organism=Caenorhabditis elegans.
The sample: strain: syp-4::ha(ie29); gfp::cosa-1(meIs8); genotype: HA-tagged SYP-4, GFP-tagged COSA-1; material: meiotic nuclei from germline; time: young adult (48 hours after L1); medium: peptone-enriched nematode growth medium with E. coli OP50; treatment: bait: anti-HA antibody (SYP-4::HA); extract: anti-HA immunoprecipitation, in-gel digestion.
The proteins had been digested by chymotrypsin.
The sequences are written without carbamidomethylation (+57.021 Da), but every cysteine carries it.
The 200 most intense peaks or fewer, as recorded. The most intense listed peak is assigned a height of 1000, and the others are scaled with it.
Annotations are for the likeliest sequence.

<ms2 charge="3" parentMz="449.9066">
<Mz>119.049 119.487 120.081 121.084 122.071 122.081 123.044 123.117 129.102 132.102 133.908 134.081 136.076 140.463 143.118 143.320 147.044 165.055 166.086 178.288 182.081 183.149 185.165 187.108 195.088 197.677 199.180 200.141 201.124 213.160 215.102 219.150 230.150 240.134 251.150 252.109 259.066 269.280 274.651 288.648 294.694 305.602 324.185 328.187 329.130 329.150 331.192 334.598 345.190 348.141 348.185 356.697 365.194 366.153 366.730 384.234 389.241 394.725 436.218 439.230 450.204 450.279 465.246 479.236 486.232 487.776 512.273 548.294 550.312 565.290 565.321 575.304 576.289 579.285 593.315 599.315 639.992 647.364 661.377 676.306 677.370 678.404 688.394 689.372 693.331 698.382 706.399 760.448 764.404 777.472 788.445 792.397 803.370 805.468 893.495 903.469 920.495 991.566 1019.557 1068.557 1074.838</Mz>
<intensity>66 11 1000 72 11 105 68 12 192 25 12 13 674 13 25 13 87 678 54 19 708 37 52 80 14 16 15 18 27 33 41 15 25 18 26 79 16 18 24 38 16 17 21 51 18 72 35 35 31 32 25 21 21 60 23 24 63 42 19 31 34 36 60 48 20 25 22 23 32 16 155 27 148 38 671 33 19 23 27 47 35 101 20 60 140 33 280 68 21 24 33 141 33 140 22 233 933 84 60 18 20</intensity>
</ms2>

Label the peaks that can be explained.
182.081: y1+ +Y, 329.150: y2+ +F, 593.315: b5+, 706.399: b6+ +L, 805.468: b7+ +V, 920.495: b8+ +D, 1019.557: b9+ +V, 439.230: b4-NH3+, 575.304: b5-H2O+, 576.289: b5-NH3+, 288.648: b5-NH3++, 688.394: b6-H2O+, 689.372: b6-NH3+, 345.190: b6-NH3++, 788.445: b7-NH3+, 394.725: b7-NH3++, 903.469: b8-NH3+, 565.321: a5+, 678.404: a6+, 777.472: a7+, 991.566: a9+, 185.165: int. LV-CO, 187.108: int. VD-CO, 213.160: int. LV, 215.102: int. VD, 251.150: int. HL, 252.109: int. NH, 328.187: int. LVD, 365.194: int. NHL, 366.153: int. NNH, 465.246: int. HLVD, 479.236: int. NNHL, 120.081: imm(F), 136.076: imm(Y), 121.084: imm(F) 13C

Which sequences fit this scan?
1) KVNNHLVDVFY, probability 0.99

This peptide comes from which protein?
Nucleolin homolog 1 (nucl-1, O45181), residues 700 to 710.

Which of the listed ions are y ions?
y1 and y2.

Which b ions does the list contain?
b5, b6, b7, b8 and b9.

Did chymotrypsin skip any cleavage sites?
2, C-terminal to L6 and F10.